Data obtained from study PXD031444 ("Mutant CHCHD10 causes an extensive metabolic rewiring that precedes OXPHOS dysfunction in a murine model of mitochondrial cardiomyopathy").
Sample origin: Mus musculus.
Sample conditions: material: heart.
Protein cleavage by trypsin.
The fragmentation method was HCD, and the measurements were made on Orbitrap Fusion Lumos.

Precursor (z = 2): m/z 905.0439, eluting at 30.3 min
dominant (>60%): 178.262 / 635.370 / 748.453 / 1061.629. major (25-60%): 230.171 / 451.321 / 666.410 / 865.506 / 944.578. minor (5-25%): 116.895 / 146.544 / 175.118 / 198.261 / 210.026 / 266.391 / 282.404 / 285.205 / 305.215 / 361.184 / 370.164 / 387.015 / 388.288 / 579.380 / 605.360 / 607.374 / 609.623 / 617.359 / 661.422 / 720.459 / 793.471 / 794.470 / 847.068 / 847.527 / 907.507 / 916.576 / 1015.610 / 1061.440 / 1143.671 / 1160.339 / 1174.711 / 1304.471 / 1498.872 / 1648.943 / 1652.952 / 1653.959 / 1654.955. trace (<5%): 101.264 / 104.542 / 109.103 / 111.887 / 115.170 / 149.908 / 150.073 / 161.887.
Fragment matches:
m/z 305.215: cleaved tag
m/z 451.321: y1
m/z 579.380: y2
m/z 607.374: a3
m/z 617.359: b3-H2O
m/z 635.370: b3
m/z 666.410: y3
m/z 720.459: a4
m/z 748.453: b4
m/z 794.470: y4
m/z 847.527: y10(2+)
m/z 865.506: y5
m/z 916.576: a6
m/z 944.578: b6
m/z 1015.610: b7
m/z 1061.629: y7
m/z 1143.671: b8
m/z 1174.711: y8
Candidate sequences:
  DSK(+304.21)LPVAQSQK(+304.21), 0.99
Theoretical neutral mass: 1808.0653 Da | Precursor mass error: +4.4 ppm | Bond coverage: 8 of 10 | Source protein: MICOS complex subunit Mic60 (Immt, Q8CAQ8)